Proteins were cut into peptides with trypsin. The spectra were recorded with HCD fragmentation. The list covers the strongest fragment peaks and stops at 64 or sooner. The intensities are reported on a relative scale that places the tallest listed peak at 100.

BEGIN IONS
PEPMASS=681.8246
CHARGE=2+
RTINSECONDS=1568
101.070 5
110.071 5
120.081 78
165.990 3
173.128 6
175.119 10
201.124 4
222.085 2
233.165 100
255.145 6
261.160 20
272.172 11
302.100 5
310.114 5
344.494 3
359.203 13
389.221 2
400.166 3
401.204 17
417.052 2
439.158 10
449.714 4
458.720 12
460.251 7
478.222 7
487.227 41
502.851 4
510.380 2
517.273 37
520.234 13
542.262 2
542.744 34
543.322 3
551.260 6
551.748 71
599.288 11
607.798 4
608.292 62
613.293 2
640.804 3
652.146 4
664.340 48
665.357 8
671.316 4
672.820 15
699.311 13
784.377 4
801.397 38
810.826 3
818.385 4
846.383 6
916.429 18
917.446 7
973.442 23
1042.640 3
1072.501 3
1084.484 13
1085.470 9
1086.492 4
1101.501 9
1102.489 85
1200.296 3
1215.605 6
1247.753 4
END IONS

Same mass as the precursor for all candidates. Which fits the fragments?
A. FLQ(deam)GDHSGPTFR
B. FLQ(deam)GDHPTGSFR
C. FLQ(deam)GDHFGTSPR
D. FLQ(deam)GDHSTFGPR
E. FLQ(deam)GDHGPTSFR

C = FLQ(deam)GDHFGTSPR. b and y ions matched to peaks: 13 for A, 13 for B, 18 for C, 14 for D and 13 for E.

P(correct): 99%
Peak identities: 233.165 (a2) | 1102.489 (y10) | 120.081 (imm F) | 551.748 (y10^2+) | 608.292 (y11^2+) | 664.340 (y6) | 487.227 (y9^2+) | 801.397 (y7) | 517.273 (y5) | 542.744 (y10-18^2+) | 973.442 (y9) | 261.160 (b2) | 916.429 (y8) | 401.204 (y7^2+) | 672.820 (prec-18^2+) | 1084.484 (y10-18) | 359.203 (y3) | 699.311 (b6) | 458.720 (y8^2+) | 272.172 (y2) | 599.288 (y11-18^2+) | 439.158 (int Q(deam)GDH) | 175.119 (y1) | 1085.470 (y10-17) | 460.251 (y4) | 478.222 (y9-18^2+) | 255.145 (y2-17) | 846.383 (b7) | 302.100 (int Q(deam)GD) | 110.071 (imm H) | 310.114 (int GDH) | 449.714 (y8-18^2+) | 671.316 (a6) | 784.377 (y7-17) | 818.385 (a7)